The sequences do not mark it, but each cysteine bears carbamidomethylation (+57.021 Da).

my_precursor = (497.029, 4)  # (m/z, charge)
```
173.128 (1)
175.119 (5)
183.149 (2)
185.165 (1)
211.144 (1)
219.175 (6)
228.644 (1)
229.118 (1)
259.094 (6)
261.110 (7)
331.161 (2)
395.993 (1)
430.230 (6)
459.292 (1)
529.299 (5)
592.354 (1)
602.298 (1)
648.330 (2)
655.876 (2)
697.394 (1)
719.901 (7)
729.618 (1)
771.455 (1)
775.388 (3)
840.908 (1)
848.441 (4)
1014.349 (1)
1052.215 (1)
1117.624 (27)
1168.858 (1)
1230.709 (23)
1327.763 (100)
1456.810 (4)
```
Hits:
1) SKDVVEPLLRPQWYVR	99%
Modifications: none
Elemental formula: C92H145N25O24
Calculated monoisotopic mass: 1984.0894 Da
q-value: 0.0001
From protein: Valine--tRNA ligase (Vars1, Q9Z1Q9)
Neutral mass: 1984.087 Da
Stretches of unproven order: S1-D3, L9-R10, P11-V15
Peaks accounted for:
```
173.128 (1) none
175.119 (5) y1
183.149 (2) internal PL-CO
185.165 (1) none
211.144 (1) internal PL
219.175 (6) none
228.644 (1) none
229.118 (1) internal VE
259.094 (6) none
261.110 (7) none
331.161 (2) b3
395.993 (1) none
430.230 (6) b4
459.292 (1) none
529.299 (5) b5
592.354 (1) none
602.298 (1) none
648.330 (2) none
655.876 (2) y10-NH3^2
697.394 (1) none
719.901 (7) y11-H2O^2
729.618 (1) none
771.455 (1) none
775.388 (3) none
840.908 (1) none
848.441 (4) y6
1014.349 (1) none
1052.215 (1) none
1117.624 (27) y8
1168.858 (1) none
1230.709 (23) y9
1327.763 (100) y10
1456.810 (4) y11
```

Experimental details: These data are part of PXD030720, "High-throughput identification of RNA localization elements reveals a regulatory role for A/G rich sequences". The sample originates from Mus musculus. The study identifies RNA sequence elements in mouse 3′ UTRs that direct transcripts to neurites, using a massively parallel reporter assay in neuronal cell lines. Proteins binding the identified localization elements were found by pull-down with desthiobiotinylated RNA probes from lysates of differentiated CAD or N2a cells, followed by LC-MS/MS. Sample details: material: RNA pull-down eluate from differentiated neuronal cell lysate; extract: desthiobiotinylated RNA affinity purification. The protease here was trypsin. Acquired on Q Exactive HF. Processing: isotope clusters collapsed and converted to charge 1; other peaks left as measured.